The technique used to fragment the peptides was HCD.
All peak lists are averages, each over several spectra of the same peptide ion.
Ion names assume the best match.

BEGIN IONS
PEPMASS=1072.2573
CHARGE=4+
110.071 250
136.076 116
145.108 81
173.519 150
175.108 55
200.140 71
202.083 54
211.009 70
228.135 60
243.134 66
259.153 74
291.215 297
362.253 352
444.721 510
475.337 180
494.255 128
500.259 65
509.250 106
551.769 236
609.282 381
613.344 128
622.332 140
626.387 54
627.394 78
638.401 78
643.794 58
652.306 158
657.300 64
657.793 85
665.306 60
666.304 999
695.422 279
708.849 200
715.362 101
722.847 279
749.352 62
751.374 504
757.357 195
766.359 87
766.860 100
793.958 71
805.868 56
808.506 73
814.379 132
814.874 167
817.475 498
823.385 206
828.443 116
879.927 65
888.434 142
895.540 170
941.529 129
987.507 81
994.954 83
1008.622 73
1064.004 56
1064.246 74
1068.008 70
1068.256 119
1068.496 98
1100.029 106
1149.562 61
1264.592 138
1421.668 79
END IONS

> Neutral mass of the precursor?
Neutral mass: 4285.000 Da; formula: (m/z − 1.00728) × 4.

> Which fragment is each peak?
110.071 -> immonium H, 136.076 -> immonium Y, 145.108 -> tag ion, 200.140 -> int. NI-CO, 202.083 -> int. SN, 228.135 -> int. NI, 243.134 -> int. LE, 259.153 -> b1, 291.215 -> y1, 362.253 -> y2, 444.721 -> b6++, 475.337 -> y3, 494.255 -> b7++, 509.250 -> b3, 551.769 -> b8++, 609.282 -> b9++, 622.332 -> b4, 638.401 -> y4, 657.300 -> b10-H2O++, 657.793 -> b10-NH3++, 666.304 -> b10++, 695.422 -> y5, 722.847 -> b11++, 751.374 -> b5, 757.357 -> b12-H2O++, 766.359 -> b12++, 766.860 -> b12++ 13C, 808.506 -> y6, 814.379 -> b13-H2O++, 814.874 -> b13-NH3++, 823.385 -> b13++, 879.927 -> b14++, 888.434 -> b6, 895.540 -> y7, 987.507 -> b7, 994.954 -> b16++, 1008.622 -> y8, 1068.008 -> p-NH3++++, 1068.256 -> p-NH3++++ 13C, 1068.496 -> p-NH3++++ 13C2, 1100.029 -> y18++, 1149.562 -> y19++, 1264.592 -> y21++, 1421.668 -> y24++

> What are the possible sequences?
[iTRAQ4plex]-NSYLEHVDDNISNIDDVSSC[Carbamidomethyl]LFNHDDDISLGYIAK[iTRAQ4plex], probability 0.99

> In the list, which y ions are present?
y1, y2, y3, y4, y5, y6, y7, y8, y18, y19, y21 and y24.